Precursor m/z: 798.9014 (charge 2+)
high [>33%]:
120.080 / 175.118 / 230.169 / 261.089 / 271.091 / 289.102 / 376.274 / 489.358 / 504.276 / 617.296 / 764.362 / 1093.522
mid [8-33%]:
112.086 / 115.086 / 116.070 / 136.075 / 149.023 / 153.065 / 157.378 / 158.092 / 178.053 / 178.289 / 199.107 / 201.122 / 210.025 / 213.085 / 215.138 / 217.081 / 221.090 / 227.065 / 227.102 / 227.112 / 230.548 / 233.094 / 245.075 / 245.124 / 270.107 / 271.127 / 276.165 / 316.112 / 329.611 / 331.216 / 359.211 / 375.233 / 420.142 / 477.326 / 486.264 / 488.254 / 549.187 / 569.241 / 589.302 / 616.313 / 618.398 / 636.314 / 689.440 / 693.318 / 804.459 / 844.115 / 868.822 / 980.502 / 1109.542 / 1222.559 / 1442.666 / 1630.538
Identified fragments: 112.09: R-NH3 immonium | 120.08: F immonium | 158.09: y1-NH3 | 175.12: y1 | 230.17: whole tag | 245.12: y2-NH3 | 331.22: a1 | 359.21: b1 | 375.23: y3 | 486.26: y4-H2O | 488.25: b2 | 504.28: y4 | 589.30: a3 | 617.30: b3 | 764.36: b4 | 980.50: y8 | 1093.52: b7 | 1109.54: y9 | 1222.56: b8
Proposed peptide: [+229.1629]-EEEFLTN[+0.9840]ELSR [confident, 99%]
Modified residues: a TMT 6/10/11-plex tag on the N-terminus and deamidation on N7
Bond coverage: 7 of 10
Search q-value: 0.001
Protein: Coiled-coil domain-containing protein 6 (CCDC6, Q16204)
Protein positions: 137-147

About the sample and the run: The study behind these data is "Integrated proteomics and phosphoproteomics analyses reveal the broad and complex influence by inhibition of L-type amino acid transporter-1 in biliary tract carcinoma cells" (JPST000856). The analysed material came from Homo sapiens. Recorded for this sample: strain: KKU-055; material: biliary tract cancer cells; extract: whole proteome. Cleavage enzyme: trypsin. Tandem mass spectra were obtained on Q Exactive.